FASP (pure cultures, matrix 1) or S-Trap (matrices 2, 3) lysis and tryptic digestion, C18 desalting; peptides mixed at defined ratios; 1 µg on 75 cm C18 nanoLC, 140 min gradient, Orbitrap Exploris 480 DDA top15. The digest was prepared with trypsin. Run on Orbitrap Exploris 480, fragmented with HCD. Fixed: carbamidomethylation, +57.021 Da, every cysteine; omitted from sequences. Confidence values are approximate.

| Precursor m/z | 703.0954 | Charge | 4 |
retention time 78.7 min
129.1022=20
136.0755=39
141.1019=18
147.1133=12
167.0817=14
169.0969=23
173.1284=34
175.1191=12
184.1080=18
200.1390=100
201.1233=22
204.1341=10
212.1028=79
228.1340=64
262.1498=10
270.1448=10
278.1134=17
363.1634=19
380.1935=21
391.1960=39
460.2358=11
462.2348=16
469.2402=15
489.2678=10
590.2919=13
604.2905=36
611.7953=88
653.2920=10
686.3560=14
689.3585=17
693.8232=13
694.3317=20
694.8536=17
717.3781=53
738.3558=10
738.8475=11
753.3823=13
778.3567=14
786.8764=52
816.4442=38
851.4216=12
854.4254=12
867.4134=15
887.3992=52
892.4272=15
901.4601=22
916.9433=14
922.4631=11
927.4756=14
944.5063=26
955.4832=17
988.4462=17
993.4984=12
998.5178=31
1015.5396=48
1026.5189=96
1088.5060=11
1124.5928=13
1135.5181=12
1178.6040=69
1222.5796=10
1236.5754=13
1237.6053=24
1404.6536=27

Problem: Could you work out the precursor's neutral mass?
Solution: With 1.00728 as the proton mass, (m/z − 1.00728) × 4 = 2808.352 Da.

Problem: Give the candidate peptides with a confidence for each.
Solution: AEGRPLETTAPNPAPATFTPHFDESR (very strong)

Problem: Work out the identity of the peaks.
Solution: y1+ 175.1191 | y2+ 262.1498 | int. TAP 270.1448 | int. APNP 380.1935 | y3+ 391.1960 | b9-H2O++ 469.2402 | y5+ 653.2920 | y12-H2O++ 693.8232 | b14-NH3++ 694.8536 | y13++ 738.3558 | b7+ 753.3823 | y14-NH3++ 778.3567 | y14++ 786.8764 | y23+++ 851.4216 | b8+ 854.4254 | y7+ 887.3992 | y16++ 892.4272 | b9+ 955.4832 | y8+ 988.4462 | b10+ 1026.5189 | y9+ 1135.5181 | y10+ 1236.5754 | b12+ 1237.6053 | y12+ 1404.6536

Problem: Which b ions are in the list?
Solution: b7, b8, b9, b10 and b12.

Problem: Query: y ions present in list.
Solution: y1, y2, y3, y5, y7, y8, y9, y10, y12, y13, y14, y16 and y23.